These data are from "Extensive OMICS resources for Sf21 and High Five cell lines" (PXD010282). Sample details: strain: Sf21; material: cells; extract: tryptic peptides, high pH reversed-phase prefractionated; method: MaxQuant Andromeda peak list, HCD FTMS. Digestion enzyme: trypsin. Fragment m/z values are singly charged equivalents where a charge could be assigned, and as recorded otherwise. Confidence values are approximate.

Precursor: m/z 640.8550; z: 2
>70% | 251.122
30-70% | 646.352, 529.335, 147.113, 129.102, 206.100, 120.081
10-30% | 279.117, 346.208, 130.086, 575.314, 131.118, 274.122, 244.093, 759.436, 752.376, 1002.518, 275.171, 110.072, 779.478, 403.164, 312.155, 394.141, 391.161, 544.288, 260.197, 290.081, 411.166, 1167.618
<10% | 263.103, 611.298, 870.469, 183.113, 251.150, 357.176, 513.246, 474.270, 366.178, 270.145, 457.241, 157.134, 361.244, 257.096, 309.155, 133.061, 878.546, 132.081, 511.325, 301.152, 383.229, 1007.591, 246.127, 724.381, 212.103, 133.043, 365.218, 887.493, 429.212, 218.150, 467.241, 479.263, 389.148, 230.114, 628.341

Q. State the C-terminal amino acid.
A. K (lysine).

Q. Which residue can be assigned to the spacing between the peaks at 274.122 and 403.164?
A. Taking the difference yields 129.042, in agreement with glutamate (E), residue mass 129.043.

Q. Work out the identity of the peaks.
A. 529.34 is y5, 147.11 is y1, 129.10 is y1-H2O, 130.09 is y1-NH3, 274.12 is b2, 752.38 is b6, 110.07 is immonium H, 779.48 is y7, 403.16 is b3, 260.20 is y2, 1167.62 is y10, 366.18 is EVH internal, 270.15 is PAT internal, 361.24 is y3, 878.55 is y8, 511.33 is y5-H2O, 383.23 is LPAT internal, 1007.59 is y9, 246.13 is a2, 724.38 is a6, 133.04 is immonium C(cam), 479.26 is EVHL internal, 389.15 is C(cam)EV internal

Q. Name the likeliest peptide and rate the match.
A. LC(cam)EVHLPATLK
Confidence: 99%
Alternative assignments: nothing close

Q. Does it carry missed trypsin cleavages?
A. No, none.

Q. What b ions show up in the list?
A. b2, b3 and b6.